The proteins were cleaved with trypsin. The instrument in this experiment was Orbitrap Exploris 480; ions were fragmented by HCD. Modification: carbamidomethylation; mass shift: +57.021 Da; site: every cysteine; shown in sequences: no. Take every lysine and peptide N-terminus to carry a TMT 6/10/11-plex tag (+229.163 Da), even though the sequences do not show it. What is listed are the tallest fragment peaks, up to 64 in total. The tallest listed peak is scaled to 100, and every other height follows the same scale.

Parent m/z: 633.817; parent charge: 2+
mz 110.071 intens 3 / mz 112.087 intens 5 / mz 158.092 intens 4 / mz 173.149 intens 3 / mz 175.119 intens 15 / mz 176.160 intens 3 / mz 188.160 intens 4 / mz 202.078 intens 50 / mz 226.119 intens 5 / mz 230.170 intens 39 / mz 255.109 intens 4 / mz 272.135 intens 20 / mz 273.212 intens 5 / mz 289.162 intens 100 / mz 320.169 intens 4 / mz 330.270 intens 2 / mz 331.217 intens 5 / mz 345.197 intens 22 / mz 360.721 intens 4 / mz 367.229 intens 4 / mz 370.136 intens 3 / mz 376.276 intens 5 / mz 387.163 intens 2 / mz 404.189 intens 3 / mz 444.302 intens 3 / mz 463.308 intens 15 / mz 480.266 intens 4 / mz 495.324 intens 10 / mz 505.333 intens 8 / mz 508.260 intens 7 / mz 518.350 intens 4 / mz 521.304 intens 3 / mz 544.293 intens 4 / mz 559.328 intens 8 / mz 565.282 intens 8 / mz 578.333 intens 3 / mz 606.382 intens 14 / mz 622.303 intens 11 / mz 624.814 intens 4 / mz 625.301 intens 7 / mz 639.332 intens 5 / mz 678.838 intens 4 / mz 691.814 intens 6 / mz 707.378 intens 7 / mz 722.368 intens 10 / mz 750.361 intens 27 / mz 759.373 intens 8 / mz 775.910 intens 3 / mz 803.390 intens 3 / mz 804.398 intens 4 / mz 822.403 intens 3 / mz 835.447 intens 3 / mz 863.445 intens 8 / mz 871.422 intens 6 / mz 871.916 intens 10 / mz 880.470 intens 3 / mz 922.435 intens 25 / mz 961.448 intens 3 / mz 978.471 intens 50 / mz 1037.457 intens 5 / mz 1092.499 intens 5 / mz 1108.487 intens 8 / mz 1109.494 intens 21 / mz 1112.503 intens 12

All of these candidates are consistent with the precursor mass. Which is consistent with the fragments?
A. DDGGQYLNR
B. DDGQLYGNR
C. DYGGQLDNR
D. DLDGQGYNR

C
Matched b and y ions by option: 6 for A, 6 for B, 12 for C and 6 for D.

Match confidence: 0.99
Peaks accounted for: imm R-17 (112.087), y1-17 (158.092), y1 (175.119), whole tag (230.170), y2-17 (272.135), y2 (289.162), b1 (345.197), y3-17 (387.163), y3 (404.189), a2 (480.266), b2 (508.260), b3 (565.282), b4 (622.303), parent-18(2+) (624.814), parent-17(2+) (625.301), a5 (722.368), b5 (750.361), y7 (759.373), a6 (835.447), b6 (863.445), y8 (922.435), b7-17 (961.448), b7 (978.471)